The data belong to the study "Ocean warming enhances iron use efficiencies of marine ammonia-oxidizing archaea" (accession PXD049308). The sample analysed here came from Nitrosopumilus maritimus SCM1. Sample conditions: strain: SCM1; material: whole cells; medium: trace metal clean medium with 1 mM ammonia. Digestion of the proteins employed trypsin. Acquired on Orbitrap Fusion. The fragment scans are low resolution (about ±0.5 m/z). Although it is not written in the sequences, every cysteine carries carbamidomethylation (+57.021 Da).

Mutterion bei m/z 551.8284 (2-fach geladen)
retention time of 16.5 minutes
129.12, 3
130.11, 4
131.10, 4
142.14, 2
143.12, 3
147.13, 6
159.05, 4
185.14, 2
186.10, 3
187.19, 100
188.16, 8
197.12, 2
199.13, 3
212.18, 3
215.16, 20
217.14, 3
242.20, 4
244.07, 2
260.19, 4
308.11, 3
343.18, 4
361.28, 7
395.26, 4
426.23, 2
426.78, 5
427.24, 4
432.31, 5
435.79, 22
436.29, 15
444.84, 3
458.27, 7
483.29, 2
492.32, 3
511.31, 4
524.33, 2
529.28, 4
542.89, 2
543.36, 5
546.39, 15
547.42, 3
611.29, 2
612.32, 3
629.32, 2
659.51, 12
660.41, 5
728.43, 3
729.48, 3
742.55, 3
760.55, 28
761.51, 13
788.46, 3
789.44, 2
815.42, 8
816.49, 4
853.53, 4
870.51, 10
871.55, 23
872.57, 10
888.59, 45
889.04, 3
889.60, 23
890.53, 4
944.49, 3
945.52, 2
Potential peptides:
#1 TIQTINATLK, 0.99
Formula: C48H87N13O16
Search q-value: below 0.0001
Species: Nitrosopumilus maritimus
Neutral mass: 1101.642 Da
Fragment ions: 147.13 is y(1), 260.19 is y(2), 361.28 is y(3), 432.31 is y(4), 546.39 is y(5), 659.51 is y(6), 760.55 is y(7), 888.59 is y(8), 444.84 is y(8)++, 215.16 is b(2), 129.12 is y(1)-H2O, 130.11 is y(1)-NH3, 242.20 is y(2)-H2O, 870.51 is y(8)-H2O, 871.55 is y(8)-NH3, 435.79 is y(8)-H2O++, 197.12 is b(2)-H2O, 426.23 is b(4)-H2O, 427.24 is b(4)-NH3, 187.19 is a(2), 815.42 is a(8), 547.42 is y(5) isotope, 660.41 is y(6) isotope, 761.51 is y(7) isotope, 872.57 is y(8)-NH3 isotope